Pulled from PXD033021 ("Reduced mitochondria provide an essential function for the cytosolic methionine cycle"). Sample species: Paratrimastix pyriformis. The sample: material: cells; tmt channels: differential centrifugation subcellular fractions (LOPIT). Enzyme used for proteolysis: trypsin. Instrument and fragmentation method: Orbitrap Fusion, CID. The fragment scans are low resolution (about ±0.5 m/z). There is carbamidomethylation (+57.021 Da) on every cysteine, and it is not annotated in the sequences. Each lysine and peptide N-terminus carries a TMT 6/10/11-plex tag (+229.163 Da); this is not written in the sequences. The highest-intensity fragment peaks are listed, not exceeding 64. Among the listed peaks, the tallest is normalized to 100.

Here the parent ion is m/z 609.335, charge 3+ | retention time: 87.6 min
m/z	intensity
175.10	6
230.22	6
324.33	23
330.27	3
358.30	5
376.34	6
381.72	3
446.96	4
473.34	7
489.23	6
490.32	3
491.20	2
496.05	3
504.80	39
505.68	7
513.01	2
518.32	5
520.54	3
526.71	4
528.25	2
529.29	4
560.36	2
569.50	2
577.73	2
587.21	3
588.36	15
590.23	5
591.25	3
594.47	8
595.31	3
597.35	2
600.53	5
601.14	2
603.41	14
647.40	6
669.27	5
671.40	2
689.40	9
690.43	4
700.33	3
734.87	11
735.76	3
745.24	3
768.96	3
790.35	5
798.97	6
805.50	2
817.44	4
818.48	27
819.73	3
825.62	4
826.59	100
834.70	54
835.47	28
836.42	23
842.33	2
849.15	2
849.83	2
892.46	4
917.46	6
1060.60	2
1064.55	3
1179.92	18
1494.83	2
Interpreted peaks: y1+ = 175.10, y3++ = 324.33, a1+ = 330.27, b1+ = 358.30, y4++ = 381.72, b2+ = 489.23, y6++ = 504.80, y7++ = 569.50, precursor-H2O+++ = 603.41, y3+ = 647.40, y9++ = 669.27, b4-H2O+ = 671.40, b4+ = 689.40, b4+ isotope = 690.43, y10++ = 734.87, b9++ = 768.96, b10-H2O++ = 817.44, b5+ = 818.48, b10++ = 826.59, y5-NH3+ = 892.46, b6+ = 917.46, b7+ = 1064.55
Assignment: QMTVEVFDKDR (prob. 99%)
Modified residues: only the fixed ones; Calculated mass: 1824.9810 Da; Share of listed intensity explained: 51%; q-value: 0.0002; Residues the ladder does not order: T3-V4